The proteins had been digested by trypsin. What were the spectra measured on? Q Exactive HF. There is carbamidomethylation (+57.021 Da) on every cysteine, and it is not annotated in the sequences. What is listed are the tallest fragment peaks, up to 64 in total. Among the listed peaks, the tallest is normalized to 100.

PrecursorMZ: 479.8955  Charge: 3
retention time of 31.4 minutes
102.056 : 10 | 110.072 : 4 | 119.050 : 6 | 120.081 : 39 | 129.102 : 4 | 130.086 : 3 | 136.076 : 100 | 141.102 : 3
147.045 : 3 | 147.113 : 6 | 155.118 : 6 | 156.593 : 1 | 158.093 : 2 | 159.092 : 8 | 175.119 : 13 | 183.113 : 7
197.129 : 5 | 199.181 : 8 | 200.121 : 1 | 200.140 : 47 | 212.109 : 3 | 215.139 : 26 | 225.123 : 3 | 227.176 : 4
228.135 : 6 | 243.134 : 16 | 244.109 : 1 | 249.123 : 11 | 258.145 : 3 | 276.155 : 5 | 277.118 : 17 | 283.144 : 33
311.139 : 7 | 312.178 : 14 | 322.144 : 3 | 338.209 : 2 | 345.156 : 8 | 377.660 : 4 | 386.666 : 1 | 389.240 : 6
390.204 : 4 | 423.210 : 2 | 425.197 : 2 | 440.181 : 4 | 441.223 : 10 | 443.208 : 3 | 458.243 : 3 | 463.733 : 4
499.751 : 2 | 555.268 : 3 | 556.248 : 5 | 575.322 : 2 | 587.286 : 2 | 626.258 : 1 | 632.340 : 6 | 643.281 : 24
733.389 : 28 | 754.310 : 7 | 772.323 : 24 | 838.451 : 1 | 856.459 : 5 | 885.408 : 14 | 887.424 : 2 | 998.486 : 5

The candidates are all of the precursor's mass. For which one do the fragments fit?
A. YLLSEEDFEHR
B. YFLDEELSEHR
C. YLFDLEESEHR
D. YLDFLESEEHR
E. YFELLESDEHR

E, YFELLESDEHR. Ion matches (b and y): 4 for A, 5 for B, 4 for C, 4 for D and 15 for E.

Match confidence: near certain
Matched peaks: 102.056 is imm. E; 110.072 is imm. H; 120.081 is imm. F; 136.076 is imm. Y; 156.593 is y2 2+; 158.093 is y1-NH3; 175.119 is y1; 199.181 is int. LL-CO; 212.109 is y3-H2O 2+; 215.139 is int. EL-CO; 225.123 is int. EL-H2O; 227.176 is int. LL; 243.134 is int. EL; 249.123 is int. FE-CO; 277.118 is int. FE; 283.144 is a2; 311.139 is b2; 312.178 is y2; 322.144 is y5 2+; 377.660 is y6-H2O 2+; 386.666 is y6 2+; 390.204 is int. FEL; 423.210 is y3-H2O; 440.181 is b3; 441.223 is y3; 443.208 is y7 2+; 499.751 is y8 2+; 555.268 is y9-H2O 2+; 556.248 is y4; 626.258 is y5-NH3; 643.281 is y5; 754.310 is y6-H2O; 772.323 is y6; 885.408 is y7; 998.486 is y8